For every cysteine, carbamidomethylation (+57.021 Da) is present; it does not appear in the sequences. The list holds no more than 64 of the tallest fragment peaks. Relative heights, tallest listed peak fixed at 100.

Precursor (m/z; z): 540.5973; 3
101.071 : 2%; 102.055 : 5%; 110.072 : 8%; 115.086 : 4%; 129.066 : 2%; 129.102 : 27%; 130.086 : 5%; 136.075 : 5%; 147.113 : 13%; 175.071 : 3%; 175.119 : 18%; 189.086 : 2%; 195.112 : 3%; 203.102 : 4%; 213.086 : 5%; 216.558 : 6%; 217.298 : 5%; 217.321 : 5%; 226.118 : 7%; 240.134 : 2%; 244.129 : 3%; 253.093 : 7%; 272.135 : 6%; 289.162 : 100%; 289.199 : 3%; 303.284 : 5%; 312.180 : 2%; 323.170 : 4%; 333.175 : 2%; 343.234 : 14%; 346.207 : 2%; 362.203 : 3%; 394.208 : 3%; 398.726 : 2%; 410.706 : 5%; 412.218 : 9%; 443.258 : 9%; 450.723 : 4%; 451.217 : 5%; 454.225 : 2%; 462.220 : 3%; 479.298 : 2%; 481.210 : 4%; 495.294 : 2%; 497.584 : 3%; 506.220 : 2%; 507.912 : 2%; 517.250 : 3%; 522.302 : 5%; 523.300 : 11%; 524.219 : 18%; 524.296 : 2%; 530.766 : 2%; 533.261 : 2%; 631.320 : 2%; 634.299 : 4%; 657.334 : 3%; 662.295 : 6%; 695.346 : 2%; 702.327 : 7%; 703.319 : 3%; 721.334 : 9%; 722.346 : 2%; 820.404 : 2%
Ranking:
#1 [+42.0106]-STEKVDQKEEAGEK | good
Modifications: acetylation on the N-terminus | Formula: C66H110N18O29 | Error: +0.9 ppm | Bond coverage: 8 of 13 | Protein: Isoform 3 of Seipin (BSCL2, Q96G97-4) | Location: 2-15 | Species: Homo sapiens | Order not shown by the fragments: E3-V5, Q7-K8, E10-A11, G12-E13
Assignments:
* 101.071 = imm. Q
* 102.055 = a1
* 129.102 = y1-H2O
* 130.086 = y1-NH3
* 147.113 = y1
* 203.102 = a2
* 213.086 = b2-H2O
* 333.175 = y3
* 450.723 = y8-H2O++
* 451.217 = y8-NH3++
* 497.584 = y13+++
* 517.250 = y9++
* 533.261 = y5
* 662.295 = y6
* 695.346 = y12++
* 702.327 = b6

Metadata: Taxonomy: Homo sapiens. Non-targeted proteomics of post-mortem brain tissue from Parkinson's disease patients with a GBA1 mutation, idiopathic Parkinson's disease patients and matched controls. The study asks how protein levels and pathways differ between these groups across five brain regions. Sample conditions: material: brain tissue; clinical group: idiopathic Parkinson's disease. Peptides were produced with trypsin as the protease. The fragmentation method was HCD, and the measurements were made on Q Exactive HF.